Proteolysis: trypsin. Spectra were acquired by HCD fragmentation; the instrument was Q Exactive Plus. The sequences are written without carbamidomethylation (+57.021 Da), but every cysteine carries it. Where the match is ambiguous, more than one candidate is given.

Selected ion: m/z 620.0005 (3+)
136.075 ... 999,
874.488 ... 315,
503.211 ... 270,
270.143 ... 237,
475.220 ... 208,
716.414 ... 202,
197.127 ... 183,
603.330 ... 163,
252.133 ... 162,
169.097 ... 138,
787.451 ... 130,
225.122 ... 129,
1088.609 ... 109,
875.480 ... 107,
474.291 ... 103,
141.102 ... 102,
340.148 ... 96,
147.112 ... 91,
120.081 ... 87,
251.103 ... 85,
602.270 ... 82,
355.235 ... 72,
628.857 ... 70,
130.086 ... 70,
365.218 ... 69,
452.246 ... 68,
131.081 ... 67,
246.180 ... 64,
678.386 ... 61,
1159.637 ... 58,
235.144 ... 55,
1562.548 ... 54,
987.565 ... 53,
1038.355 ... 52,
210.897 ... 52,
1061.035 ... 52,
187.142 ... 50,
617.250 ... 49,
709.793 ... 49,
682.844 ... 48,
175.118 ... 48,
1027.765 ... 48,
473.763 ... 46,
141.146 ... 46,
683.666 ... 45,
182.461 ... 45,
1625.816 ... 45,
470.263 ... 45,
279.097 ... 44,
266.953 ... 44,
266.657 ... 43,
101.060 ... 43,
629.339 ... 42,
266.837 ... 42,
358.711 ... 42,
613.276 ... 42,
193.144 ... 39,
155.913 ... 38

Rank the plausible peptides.
(pyro)-QLDYVPATISALEEVVK (confidence 99%)

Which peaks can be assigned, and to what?
130.086 y1-NH3
136.075 imm. Y
141.102 int(PA-CO)
147.112 y1
169.097 int(PA)
197.127 a2
225.122 b2
246.180 y2
251.103 int(DY-CO)
252.133 int(PAT-H2O)
270.143 int(PAT)
279.097 int(DY)
340.148 b3
358.711 y6(2+)
474.291 y4
503.211 b4
603.330 y5
628.857 y12(2+)
678.386 y13(2+)
716.414 y6
787.451 y7
874.488 y8
987.565 y9
1088.609 y10
1159.637 y11

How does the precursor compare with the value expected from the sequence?
Theoretical m/z 619.9997; mass error +1.4 ppm.